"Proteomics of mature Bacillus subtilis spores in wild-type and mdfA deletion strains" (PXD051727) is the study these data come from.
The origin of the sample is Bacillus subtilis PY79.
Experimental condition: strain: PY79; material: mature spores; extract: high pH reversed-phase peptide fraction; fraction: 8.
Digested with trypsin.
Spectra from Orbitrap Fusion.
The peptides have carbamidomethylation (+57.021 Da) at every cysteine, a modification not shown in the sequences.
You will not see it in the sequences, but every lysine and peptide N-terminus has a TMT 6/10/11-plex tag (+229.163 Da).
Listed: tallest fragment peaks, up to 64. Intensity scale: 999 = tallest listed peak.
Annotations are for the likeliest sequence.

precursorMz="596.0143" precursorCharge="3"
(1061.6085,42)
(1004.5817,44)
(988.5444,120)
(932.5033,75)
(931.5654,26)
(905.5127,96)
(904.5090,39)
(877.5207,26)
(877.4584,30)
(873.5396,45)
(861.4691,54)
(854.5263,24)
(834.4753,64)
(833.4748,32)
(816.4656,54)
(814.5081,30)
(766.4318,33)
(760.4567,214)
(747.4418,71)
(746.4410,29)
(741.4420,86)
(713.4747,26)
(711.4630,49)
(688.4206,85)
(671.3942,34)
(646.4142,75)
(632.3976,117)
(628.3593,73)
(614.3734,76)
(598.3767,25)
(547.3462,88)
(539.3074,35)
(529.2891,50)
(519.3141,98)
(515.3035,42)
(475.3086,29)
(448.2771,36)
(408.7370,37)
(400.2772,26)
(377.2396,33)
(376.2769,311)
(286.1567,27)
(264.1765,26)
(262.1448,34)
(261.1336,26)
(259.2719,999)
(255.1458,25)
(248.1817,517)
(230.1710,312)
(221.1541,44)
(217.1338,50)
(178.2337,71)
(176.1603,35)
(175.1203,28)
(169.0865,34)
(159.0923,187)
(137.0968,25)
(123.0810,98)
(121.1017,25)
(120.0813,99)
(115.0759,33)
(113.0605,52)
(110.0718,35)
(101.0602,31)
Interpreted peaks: 230.1710 -> tag ion; 376.2769 -> y1; 760.4567 -> b5; 120.0813 -> imm(F); 547.3462 -> b3; 646.4142 -> b4; 873.5396 -> b6; 539.3074 -> y2; 766.4318 -> y5; 400.2772 -> b2
Best hit: GIFVNIFGGIM[Dioxidation]K - 0.90
Theoretical neutral mass: 1785.0265 Da; Precursor mass error: -3.0 ppm; Cleavages seen: 8 of 11; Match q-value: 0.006; Protein match: Succinate--CoA ligase [ADP-forming] subunit beta (sucC, P80886); Organism: Bacillus subtilis; Order taken from the database: G1-I2, G8-I10